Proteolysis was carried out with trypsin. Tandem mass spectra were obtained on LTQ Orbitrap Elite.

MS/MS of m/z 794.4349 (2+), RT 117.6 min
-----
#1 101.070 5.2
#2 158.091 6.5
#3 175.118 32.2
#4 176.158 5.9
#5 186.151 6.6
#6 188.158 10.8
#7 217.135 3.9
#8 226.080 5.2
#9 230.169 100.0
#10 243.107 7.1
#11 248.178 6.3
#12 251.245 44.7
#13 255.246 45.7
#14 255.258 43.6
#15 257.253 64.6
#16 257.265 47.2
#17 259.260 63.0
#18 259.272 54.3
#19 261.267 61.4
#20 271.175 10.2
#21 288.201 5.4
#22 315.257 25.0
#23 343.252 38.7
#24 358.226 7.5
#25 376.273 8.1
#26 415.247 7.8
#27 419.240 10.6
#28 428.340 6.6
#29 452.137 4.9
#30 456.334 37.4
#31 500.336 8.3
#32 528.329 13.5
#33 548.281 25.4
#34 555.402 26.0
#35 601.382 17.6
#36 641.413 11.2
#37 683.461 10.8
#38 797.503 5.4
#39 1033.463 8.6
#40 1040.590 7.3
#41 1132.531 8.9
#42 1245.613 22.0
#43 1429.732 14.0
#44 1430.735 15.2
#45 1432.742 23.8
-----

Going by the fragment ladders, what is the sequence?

The 2+ precursor at m/z 794.4349 corresponds to a neutral mass of 1586.855 Da.

y ladder, read from the C-terminal end, beginning with water plus a proton (19.018):
y1 175.118: +156.100 = R
y2 288.201: +113.083 = L/I
y3 419.240: +131.039 = M
y4 548.281: +129.041 = E
y? 1033.463: +485.182 = a stretch of undetermined residues
y? 1132.531: +99.068 = V
y? 1245.613: +113.082 = L/I
Last y -> MH+ (whole peptide): 342.25 = L/I with the terminal +229.16

b series from the N-terminal end, starting value H+ (1.007):
b1 343.252: +342.245 = L/I with the terminal +229.16
b2 456.334: +113.082 = L/I
b3 555.402: +99.068 = V
b4 683.461: +128.059 = Q
b5 797.503: +114.042 = N
b7 1040.590: +243.087 = a gap that fits D + Q, or E + N, or G + W (order open)

From these steps alone: (+229.16)-LLVQN[243.087]EMLR. L = Leu or Ile.

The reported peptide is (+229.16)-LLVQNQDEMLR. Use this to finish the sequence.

Gap 243.087 -> QD (243.086)
The whole peptide comes to 1586.865 Da, against 1586.855 measured.

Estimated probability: 0.99
Peak assignments: y1 = 175.118, y2 = 288.201, y3 = 419.240, y4 = 548.281, y8 = 1033.463, y9 = 1132.531, y10 = 1245.613, b1 = 343.252, b2 = 456.334, b3 = 555.402, b4 = 683.461, b5 = 797.503, b7 = 1040.590, y1-NH3 = 158.091, y2-NH3 = 271.175, a1 = 315.257, a2 = 428.340, imm(Q) = 101.070, tag ion = 230.169